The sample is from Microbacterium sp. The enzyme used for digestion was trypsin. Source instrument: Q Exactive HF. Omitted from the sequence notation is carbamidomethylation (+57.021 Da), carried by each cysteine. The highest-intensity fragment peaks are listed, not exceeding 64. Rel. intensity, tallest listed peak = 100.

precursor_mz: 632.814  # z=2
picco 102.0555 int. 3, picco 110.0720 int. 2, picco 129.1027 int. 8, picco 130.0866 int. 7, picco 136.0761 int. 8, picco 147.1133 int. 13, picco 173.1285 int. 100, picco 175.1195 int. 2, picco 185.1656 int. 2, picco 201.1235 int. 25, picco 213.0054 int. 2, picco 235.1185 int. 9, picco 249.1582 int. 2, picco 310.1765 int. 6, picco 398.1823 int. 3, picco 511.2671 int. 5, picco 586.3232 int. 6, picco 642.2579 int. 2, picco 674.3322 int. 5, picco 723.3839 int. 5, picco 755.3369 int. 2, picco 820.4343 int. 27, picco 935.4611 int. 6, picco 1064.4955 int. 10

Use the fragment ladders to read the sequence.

Precursor m/z 632.814 at 2+ works out to 1263.613 Da neutral mass.

y ions: C-terminus first, starting mass water plus a proton (19.018):
y1 147.1133: +128.0955 = K
y2 310.1765: +163.0632 = Y
y4 586.3232: +276.1467 = a mass that would fit L/I + Y
y5 723.3839: +137.0607 = H
y6 820.4343: +97.0504 = P
y7 935.4611: +115.0268 = D
y8 1064.4955: +129.0344 = E
What is left from the last y ion to MH+: 200.13 = a mass that would fit L/I + S, or T + V

Reading, N- to C-terminus: [gap 200.13]EDPH[gap 276.1467]YK (unresolved stretches are given as masses).

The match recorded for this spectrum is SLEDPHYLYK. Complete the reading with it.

SL accounts for the 200.13 gap (calc. 200.116).
YL accounts for the 276.1467 gap (calc. 276.147).
The whole peptide comes to 1263.614 Da, against 1263.613 measured.

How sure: secure, 99%
Explained peaks:
147.1133	y1 +K
310.1765	y2 +Y
586.3232	y4 +YL
723.3839	y5 +H
820.4343	y6 +P
935.4611	y7 +D
1064.4955	y8 +E
201.1235	b2 +SL
129.1027	y1-H2O
130.0866	y1-NH3
173.1285	a2
235.1185	int PH
398.1823	int PHY
511.2671	int PHYL
674.3322	int PHYLY
102.0555	imm. E
110.0720	imm. H
136.0761	imm. Y